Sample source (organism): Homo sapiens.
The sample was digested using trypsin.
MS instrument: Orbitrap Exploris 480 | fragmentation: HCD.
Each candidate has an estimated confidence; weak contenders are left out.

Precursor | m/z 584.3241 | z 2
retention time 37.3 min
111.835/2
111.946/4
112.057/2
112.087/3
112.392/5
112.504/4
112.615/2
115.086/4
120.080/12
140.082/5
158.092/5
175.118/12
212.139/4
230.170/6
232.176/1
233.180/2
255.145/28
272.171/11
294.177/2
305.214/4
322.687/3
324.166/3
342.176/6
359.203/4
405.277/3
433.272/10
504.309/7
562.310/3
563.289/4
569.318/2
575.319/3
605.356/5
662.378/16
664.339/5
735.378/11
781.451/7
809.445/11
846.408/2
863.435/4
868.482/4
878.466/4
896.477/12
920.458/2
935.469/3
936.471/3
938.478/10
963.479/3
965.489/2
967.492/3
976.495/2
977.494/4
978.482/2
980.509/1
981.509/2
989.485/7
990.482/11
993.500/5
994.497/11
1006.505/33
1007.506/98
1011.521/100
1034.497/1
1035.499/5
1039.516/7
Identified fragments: 175.118 is y1 +R, 272.171 is y2 +P, 359.203 is y3 +S, 563.289 is y5 +GF, 664.339 is y6 +T, 735.378 is y7 +A, 433.272 is b1 +[TMTpro]-Q, 504.309 is b2 +A, 605.356 is b3 +T, 662.378 is b4 +G, 809.445 is b5 +F, 896.477 is b6 +S, 158.092 is y1-NH3, 255.145 is y2-NH3, 342.176 is y3-NH3, 878.466 is b6-H2O, 976.495 is b7-NH3, 405.277 is a1, 781.451 is a5, 868.482 is a6, 575.319 is parent-H2O 2+, 112.087 is imm R-NH3, 120.080 is imm F, 305.214 is intact tag
Peptide candidates:
1) [TMTpro]-QATGFSPR (confident, 99%)
Formula: C45[13C]7H83N13[15N]2O15 | Monoisotopic mass: 1166.6369 Da | Precursor mass error: -2.8 ppm | Intensity explained: 34% | Bond coverage: 7 of 7 | Precursor neutral mass: 1166.634 Da | Peptide ends: one end was not made by the enzyme | Order not shown by the fragments: none